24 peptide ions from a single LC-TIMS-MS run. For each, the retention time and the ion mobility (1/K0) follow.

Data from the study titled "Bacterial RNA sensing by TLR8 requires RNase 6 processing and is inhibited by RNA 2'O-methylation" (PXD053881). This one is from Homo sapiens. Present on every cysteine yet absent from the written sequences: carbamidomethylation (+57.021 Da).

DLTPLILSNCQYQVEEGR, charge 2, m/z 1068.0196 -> 1/K0 1.184, RT 75.9 min
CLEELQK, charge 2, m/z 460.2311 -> 1/K0 0.802, RT 15.1 min
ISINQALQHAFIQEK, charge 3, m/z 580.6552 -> 1/K0 0.881, RT 68.7 min
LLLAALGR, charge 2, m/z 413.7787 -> 1/K0 0.781, RT 57.6 min
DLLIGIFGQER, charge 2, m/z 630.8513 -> 1/K0 0.935, RT 84.3 min
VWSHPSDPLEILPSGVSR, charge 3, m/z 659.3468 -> 1/K0 0.865, RT 70.8 min
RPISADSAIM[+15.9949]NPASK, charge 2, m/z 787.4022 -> 1/K0 1.018, RT 19.1 min
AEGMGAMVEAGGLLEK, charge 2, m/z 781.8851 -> 1/K0 1.008, RT 68.1 min
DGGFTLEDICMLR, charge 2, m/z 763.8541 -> 1/K0 1.009, RT 84.5 min
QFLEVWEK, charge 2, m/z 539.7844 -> 1/K0 0.863, RT 61.1 min
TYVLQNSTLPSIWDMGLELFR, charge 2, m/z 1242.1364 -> 1/K0 1.304, RT 95.2 min
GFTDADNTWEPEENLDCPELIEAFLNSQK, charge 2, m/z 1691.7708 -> 1/K0 1.501, RT 92.3 min
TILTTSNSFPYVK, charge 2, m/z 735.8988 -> 1/K0 0.986, RT 66.0 min
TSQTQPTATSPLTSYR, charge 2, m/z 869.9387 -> 1/K0 1.053, RT 34.4 min
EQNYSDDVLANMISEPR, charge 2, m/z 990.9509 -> 1/K0 1.150, RT 74.2 min
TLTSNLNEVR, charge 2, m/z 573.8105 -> 1/K0 0.856, RT 28.1 min
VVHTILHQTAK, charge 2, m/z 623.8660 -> 1/K0 0.955, RT 7.1 min
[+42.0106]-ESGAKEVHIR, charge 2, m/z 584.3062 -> 1/K0 0.958, RT 33.4 min
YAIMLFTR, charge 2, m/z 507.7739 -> 1/K0 0.844, RT 68.8 min
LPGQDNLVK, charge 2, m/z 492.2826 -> 1/K0 0.837, RT 23.8 min
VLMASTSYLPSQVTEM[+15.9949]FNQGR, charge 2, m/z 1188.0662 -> 1/K0 1.242, RT 76.9 min
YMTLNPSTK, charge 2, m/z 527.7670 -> 1/K0 0.869, RT 23.7 min
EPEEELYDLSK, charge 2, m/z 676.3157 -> 1/K0 0.928, RT 48.4 min
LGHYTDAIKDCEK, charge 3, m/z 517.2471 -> 1/K0 0.822, RT 16.2 min